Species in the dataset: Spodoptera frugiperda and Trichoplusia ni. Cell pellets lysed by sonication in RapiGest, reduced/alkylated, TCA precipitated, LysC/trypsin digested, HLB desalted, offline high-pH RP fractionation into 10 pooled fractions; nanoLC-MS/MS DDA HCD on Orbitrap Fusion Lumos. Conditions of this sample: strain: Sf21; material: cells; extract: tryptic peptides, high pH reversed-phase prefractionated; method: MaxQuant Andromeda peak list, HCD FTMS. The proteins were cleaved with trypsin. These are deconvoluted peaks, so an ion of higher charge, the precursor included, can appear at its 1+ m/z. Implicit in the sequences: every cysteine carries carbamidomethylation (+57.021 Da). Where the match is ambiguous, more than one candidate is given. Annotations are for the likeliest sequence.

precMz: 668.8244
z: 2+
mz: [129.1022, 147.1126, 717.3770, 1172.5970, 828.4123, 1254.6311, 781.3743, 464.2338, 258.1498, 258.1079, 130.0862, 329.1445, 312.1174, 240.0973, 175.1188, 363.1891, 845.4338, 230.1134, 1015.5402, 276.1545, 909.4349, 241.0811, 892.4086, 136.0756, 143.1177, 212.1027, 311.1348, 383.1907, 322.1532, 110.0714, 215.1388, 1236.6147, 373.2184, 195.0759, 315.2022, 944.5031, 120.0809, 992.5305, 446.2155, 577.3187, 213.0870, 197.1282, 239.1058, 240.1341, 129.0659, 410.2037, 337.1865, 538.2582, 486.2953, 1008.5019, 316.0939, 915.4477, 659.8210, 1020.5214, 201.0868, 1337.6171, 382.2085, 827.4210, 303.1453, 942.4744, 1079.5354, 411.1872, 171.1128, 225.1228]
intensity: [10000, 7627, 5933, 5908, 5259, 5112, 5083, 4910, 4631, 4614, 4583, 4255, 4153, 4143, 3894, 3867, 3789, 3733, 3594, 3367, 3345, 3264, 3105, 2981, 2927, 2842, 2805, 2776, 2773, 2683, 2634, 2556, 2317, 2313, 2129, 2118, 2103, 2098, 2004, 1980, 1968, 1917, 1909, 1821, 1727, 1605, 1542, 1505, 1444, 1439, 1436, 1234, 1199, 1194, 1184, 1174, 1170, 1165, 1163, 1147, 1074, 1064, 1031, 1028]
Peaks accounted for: 147.1126 y1, 276.1545 y2, 363.1891 y3, 464.2338 y4, 577.3187 y5, 781.3743 y7, 909.4349 y8, 1008.5019 y9, 1079.5354 y10, 258.1079 b2, 329.1445 b3, 129.1022 y1-H2O, 130.0862 y1-NH3, 717.3770 y7-CH4SO, 845.4338 y8-CH4SO, 892.4086 y8-NH3, 446.2155 y8-H2O^2, 944.5031 y9-CH4SO, 1015.5402 y10-CH4SO, 240.0973 b2-H2O, 241.0811 b2-NH3, 311.1348 b3-H2O, 312.1174 b3-NH3, 410.2037 b4-H2O, 411.1872 b4-NH3, 538.2582 b5-H2O, 230.1134 a2, 659.8210 parent-H2O^2, 143.1177 internal-AV-CO, 171.1128 internal-AV, 197.1282 internal-LT-H2O, 201.0868 internal-EA, 215.1388 internal-LT
Interpretation: QEAVQGM[Oxidation]LTSEK
Certainty: 99%
Close rivals: none close
Formula: C54H93N15O22S; Theoretical neutral mass: 1335.6340 Da; Error: +0.2 ppm; Backbone bonds with an ion: 9 of 11; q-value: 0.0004; From protein: SFRICE_015004 (LOC118277208, A0A2H1WII4); Location: 42-53; Organism: Spodoptera frugiperda; Measured neutral mass: 1335.634 Da; Residues the ladder does not order: Q1-E2, G6-M7